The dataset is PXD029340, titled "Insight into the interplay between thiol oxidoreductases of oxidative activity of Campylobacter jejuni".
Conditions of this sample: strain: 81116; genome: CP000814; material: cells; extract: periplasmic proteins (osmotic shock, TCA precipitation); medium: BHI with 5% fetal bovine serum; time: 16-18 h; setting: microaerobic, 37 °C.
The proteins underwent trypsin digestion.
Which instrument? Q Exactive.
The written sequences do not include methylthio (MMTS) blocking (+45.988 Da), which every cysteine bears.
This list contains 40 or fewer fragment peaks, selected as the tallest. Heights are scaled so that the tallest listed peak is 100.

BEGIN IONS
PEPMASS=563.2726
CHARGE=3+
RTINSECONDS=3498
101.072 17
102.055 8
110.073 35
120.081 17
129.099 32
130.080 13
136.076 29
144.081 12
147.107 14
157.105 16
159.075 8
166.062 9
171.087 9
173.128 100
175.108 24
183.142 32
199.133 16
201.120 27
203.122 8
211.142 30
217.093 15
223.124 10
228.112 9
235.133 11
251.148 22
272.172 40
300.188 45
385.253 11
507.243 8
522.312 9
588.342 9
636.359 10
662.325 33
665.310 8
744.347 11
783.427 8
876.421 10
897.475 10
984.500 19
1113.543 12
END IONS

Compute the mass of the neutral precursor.
1686.796 Da [(m/z − 1.00728) × 3].

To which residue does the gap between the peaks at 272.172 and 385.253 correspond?
The two peaks differ by 113.081; this matches leucine or isoleucine (L/I), residue mass 113.084.

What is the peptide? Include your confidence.
TVASSEESNFNHIPR (very high)

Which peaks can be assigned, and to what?
  102.055 imm E
  110.073 imm H
  120.081 imm F
  159.075 internal AS
  173.128 a2
  201.120 b2
  211.142 internal IP
  251.148 internal HI
  272.172 y2
  385.253 y3
  522.312 y4
  636.359 y5
  665.310 y11^2+
  744.347 y13^2+
  783.427 y6
  897.475 y7
  984.500 y8
  1113.543 y9

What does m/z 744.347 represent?
m/z: 744.347 | Ion: y13^2+ | Description: the last 13 residues (ASSEESNFNHIPR), charge 2+